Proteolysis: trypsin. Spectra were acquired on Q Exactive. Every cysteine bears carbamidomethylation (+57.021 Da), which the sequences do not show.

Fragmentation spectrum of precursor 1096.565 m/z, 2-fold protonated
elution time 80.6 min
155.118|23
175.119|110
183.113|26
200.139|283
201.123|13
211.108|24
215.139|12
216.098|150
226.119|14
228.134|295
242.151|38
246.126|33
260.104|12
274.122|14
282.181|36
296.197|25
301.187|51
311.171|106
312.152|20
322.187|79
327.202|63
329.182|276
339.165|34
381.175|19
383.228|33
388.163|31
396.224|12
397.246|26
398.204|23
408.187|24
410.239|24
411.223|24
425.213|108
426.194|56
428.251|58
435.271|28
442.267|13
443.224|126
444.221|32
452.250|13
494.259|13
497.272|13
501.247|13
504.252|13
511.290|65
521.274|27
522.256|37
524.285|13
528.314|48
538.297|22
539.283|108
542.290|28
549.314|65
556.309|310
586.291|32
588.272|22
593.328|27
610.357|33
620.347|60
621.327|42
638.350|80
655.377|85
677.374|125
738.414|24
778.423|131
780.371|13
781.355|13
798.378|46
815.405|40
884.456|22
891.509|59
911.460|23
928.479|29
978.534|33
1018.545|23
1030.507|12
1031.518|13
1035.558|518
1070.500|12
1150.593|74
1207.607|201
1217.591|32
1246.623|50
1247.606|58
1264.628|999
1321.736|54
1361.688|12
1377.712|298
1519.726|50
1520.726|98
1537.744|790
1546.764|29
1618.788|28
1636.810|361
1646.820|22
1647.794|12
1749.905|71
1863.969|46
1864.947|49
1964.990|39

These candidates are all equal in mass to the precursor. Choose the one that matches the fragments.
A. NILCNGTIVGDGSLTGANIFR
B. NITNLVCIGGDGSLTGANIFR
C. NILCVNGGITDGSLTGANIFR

Choice B, NITNLVCIGGDGSLTGANIFR. b and y ions matched in the spectrum: 15 for A, 24 for B and 14 for C.

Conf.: 0.99
Annotated peaks:
y1	175.12
y2	322.19
y3	435.27
y4	549.31
y5	620.35
y6	677.37
y7	778.42
y8	891.51
y9	978.53
y10	1035.56
y11	1150.59
y12	1207.61
y13	1264.63
y14	1377.71
y15	1537.74
y16	1636.81
y17	1749.91
y19	1964.99
b2	228.13
b3	329.18
b4	443.22
b5	556.31
b6	655.38
b7	815.41
y13-H2O	1246.62
y13-NH3	1247.61
y15-H2O	1519.73
y15-NH3	1520.73
y16-H2O	1618.79
b2-NH3	211.11
b3-H2O	311.17
b3-NH3	312.15
b4-H2O	425.21
b4-NH3	426.19
b5-H2O	538.30
b5-NH3	539.28
b6-NH3	638.35
b7-NH3	798.38
b8-NH3	911.46
a2	200.14
a3	301.19
a5	528.31
internal SL-H2O	183.11
internal SL	201.12
internal IT	215.14
internal TN	216.10
internal CI-CO	246.13
internal VC	260.10
internal CI	274.12
internal NLV	327.20
internal CIGG	388.16
internal TNLV	428.25
internal ITNL	442.27